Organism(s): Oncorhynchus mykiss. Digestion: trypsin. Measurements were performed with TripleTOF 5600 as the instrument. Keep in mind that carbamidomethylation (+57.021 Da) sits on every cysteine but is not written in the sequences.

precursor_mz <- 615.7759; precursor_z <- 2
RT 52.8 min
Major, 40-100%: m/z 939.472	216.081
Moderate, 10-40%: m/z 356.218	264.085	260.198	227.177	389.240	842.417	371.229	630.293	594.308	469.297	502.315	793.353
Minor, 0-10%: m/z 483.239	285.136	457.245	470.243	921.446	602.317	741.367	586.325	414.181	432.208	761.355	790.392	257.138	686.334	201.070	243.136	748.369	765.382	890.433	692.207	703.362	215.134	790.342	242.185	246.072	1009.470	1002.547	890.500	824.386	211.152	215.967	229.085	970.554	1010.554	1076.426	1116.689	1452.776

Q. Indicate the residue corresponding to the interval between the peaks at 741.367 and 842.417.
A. The observed gap, 101.050, agrees with the residue mass of threonine (T), 101.048.

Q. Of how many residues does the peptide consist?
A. Length: 9 residues.

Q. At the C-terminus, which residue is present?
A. K = lysine.

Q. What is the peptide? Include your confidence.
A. CMPTFHFYK
Estimated probability: 99%

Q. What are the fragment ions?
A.
| m/z | ion |
|---|---|
| 939.472 | y7 |
| 264.085 | a2 |
| 842.417 | y6 |
| 594.308 | y4 |
| 483.239 | internal PTFH |
| 457.245 | y3 |
| 470.243 | y7^2 |
| 921.446 | y7-H2O |
| 741.367 | y5 |

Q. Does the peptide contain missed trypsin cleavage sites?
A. None were missed.

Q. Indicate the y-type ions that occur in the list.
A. y3, y4, y5, y6 and y7.

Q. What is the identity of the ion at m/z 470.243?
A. Ion: y7^2. m/z: 470.243. Corresponds to the last 7 residues (PTFHFYK), charge 2+.

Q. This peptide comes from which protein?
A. Thioredoxin (LOC110500479, A0A8C7T8Z7), residues 133 to 141 (other genes whose proteins hold it: 15).